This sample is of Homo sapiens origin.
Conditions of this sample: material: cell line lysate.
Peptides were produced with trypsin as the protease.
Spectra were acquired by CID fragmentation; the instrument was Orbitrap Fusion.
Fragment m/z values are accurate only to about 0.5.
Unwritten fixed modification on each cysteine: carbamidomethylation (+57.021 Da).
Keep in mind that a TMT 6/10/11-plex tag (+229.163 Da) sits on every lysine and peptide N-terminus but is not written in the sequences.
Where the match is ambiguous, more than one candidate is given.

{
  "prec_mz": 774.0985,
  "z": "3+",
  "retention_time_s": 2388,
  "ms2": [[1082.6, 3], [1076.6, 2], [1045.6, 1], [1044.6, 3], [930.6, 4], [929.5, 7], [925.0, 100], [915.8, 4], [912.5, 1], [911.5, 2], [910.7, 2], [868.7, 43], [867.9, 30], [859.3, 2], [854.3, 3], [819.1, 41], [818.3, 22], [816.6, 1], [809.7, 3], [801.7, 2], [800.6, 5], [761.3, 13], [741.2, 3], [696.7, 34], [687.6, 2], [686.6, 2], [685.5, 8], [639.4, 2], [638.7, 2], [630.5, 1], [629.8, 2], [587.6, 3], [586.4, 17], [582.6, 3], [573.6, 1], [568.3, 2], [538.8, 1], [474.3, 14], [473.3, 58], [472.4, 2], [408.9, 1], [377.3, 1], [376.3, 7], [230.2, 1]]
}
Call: TRAEEIFSLDEDVLPK, firm
Theoretical neutral mass: 2319.2728 Da
Precursor mass error: +0.4 ppm
Share of listed intensity explained: 71%
Backbone bonds with an ion: 8 of 15
Organism: Homo sapiens
Measured neutral mass: 2319.274 Da
Annotation: y1 = 376.3 | y1 M+1 = 377.3 | y2 = 473.3 | y2 M+1 = 474.3 | b8^2 = 582.6 | y3 = 586.4 | y3 M+1 = 587.6 | b9^2 = 638.7 | y4 = 685.5 | y4 M+1 = 686.6 | y10^2 or b10^2 = 696.7 | b11^2 = 761.3 | y5 = 800.6 | y5 M+1 = 801.7 | b12^2 = 818.3 | b13^2 = 867.9 | b14^2 = 925.0 | y7 = 1044.6 | y7 M+1 = 1045.6 | b7 = 1076.6